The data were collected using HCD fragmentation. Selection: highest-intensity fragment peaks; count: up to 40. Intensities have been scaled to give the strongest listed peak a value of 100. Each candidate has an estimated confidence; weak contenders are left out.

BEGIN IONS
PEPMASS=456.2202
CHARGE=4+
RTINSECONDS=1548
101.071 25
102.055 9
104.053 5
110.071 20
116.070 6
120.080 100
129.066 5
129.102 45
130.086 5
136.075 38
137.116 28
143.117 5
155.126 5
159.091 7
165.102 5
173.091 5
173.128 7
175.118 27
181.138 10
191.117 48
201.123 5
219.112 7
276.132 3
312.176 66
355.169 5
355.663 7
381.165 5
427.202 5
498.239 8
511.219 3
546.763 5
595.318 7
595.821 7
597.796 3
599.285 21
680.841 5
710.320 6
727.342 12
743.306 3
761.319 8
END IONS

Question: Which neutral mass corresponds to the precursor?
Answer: With 1.00728 as the proton mass, (m/z − 1.00728) × 4 = 1820.852 Da.

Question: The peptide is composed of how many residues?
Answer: It has 15 residues.

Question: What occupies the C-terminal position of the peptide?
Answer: That is arginine (R).

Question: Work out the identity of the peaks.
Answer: 175.12 y1 | 312.18 y2 | 427.20 y3 | 498.24 y4 | 599.29 y5 | 727.34 y6 | 680.84 y11 2+ | 219.11 b2 | 710.32 y6-NH3 | 355.17 y6-H2O 2+ | 355.66 y6-NH3 2+ | 191.12 a2 | 173.09 int TA | 276.13 int FQ | 101.07 imm. Q | 110.07 imm. H | 120.08 imm. F | 136.08 imm. Y

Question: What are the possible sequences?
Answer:
1. AFQDQRYSVQTADHR, very strong, 99%

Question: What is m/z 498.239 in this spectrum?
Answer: At m/z 498.239: y4, corresponding to the last 4 residues (ADHR), charge 1+.

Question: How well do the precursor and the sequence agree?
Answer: The calculated m/z is 456.2211, so the error is -2.0 ppm.

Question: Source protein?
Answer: Fascin (FSCN1, Q16658), residues 180 to 194.